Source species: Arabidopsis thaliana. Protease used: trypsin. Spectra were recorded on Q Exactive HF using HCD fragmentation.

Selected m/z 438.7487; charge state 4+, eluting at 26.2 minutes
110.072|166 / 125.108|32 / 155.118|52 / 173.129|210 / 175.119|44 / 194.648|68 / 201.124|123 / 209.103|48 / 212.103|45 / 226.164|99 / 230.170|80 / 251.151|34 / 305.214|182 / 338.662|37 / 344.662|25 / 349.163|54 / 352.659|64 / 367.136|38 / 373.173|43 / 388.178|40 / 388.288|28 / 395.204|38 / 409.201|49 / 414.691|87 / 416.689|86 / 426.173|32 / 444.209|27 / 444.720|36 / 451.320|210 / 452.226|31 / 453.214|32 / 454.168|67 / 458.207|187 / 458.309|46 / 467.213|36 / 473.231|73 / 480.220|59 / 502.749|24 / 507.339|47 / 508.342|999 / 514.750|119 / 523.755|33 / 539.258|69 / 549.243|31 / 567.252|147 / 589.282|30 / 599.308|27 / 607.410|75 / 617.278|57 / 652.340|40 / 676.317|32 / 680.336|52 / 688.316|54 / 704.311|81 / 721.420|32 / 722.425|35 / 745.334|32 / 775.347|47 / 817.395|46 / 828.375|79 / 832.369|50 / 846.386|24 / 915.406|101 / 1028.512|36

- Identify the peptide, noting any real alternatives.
  LSGGDHIHAGTVVGK(tmtpro) (prob. 0.99)

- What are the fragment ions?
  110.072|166 [Imm-H] / 125.108|32 [?] / 155.118|52 [?] / 173.129|210 [a2] / 175.119|44 [?] / 194.648|68 [?] / 201.124|123 [b2] / 209.103|48 [internal HA] / 212.103|45 [?] / 226.164|99 [y1(2+)] / 230.170|80 [?] / 251.151|34 [internal HI] / 305.214|182 [intact tag] / 338.662|37 [?] / 344.662|25 [?] / 349.163|54 [?] / 352.659|64 [?] / 367.136|38 [internal GGDH] / 373.173|43 [?] / 388.178|40 [?] / 388.288|28 [?] / 395.204|38 [?] / 409.201|49 [b8(2+)] / 414.691|87 [?] / 416.689|86 [?] / 426.173|32 [?] / 444.209|27 [?] / 444.720|36 [b9(2+)] / 451.320|210 [y1] / 452.226|31 [?] / 453.214|32 [?] / 454.168|67 [?] / 458.207|187 [?] / 458.309|46 [?] / 467.213|36 [?] / 473.231|73 [b10(2+)] / 480.220|59 [?] / 502.749|24 [?] / 507.339|47 [?] / 508.342|999 [y2] / 514.750|119 [b11-H2O(2+)] / 523.755|33 [b11(2+)] / 539.258|69 [a6] / 549.243|31 [b6-H2O] / 567.252|147 [b6] / 589.282|30 [?] / 599.308|27 [?] / 607.410|75 [y3] / 617.278|57 [?] / 652.340|40 [a7] / 676.317|32 [?] / 680.336|52 [b7] / 688.316|54 [?] / 704.311|81 [?] / 721.420|32 [?] / 722.425|35 [?] / 745.334|32 [?] / 775.347|47 [?] / 817.395|46 [b8] / 828.375|79 [?] / 832.369|50 [?] / 846.386|24 [?] / 915.406|101 [?] / 1028.512|36 [?]

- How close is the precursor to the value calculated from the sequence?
  We calculate m/z 438.7485, so the error is +0.4 ppm.